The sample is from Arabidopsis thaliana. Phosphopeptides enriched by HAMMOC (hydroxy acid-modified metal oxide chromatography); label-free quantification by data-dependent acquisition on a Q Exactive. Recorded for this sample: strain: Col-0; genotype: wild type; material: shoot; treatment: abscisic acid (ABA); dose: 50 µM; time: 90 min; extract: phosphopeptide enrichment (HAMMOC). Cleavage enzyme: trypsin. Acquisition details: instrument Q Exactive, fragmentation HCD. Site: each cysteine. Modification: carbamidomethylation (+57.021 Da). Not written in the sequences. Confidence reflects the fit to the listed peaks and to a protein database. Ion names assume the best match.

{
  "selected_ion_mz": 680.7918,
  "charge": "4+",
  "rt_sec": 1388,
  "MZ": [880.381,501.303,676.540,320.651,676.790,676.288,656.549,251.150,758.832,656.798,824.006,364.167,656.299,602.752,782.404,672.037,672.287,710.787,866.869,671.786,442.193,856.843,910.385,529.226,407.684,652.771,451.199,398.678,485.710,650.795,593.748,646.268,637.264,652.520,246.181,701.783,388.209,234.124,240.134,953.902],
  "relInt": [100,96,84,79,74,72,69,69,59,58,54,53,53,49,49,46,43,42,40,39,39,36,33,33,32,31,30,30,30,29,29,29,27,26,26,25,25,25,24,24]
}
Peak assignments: y2 +VK 246.181; y5 +PSA 501.303; y8 +PDS(+79.97) 880.381; y11 2+ +YEK 650.795; y13 2+ +SE 758.832; y15 2+ +SE 866.869; y16 2+ +S 910.385; y17 2+ +S 953.902; y22 3+ 824.006; y23 4+ +H 652.520; b2 +IH 251.150; b3 +H 388.209; b5 2+ +HD 320.651; b6 2+ +S 364.167; b7 2+ +S 407.684; b8 2+ +S 451.199; b11 2+ +SSE 602.752; b12 2+ +S 646.268; b13 2+ +E 710.787; b15 2+ +YE 856.843; y8-H3PO4 782.404; b7-H2O 2+ 398.678; b8-H2O 2+ 442.193; b9-H2O 2+ 485.710; b10-H2O 2+ 529.226; b11-H2O 2+ 593.748; b12-H2O 2+ 637.264; b13-H2O 2+ 701.783; precursor-H3PO4 4+ 656.299; precursor-H2O 4+ 676.288; precursor-NH3 4+ 676.540; y23 4+ 13C 652.771; precursor-H3PO4 4+ 13C 656.549; precursor-H3PO4 4+ 13C2 656.798; precursor-NH3 4+ 13C 676.790
First choice: IHHHDSSSSSESEYEKPDS(+79.97)PSAVK
Certainty: confident, 98%
Chemical formula: C110H167N32O47P
Calculated monoisotopic mass: 2719.1399 Da
Error: -0.7 ppm
Cleavages seen: 15 of 23
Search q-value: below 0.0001
Order taken from the database: H4-D5, S10-E11, Y14-E15, P17-S19, P20-A22, V23-K24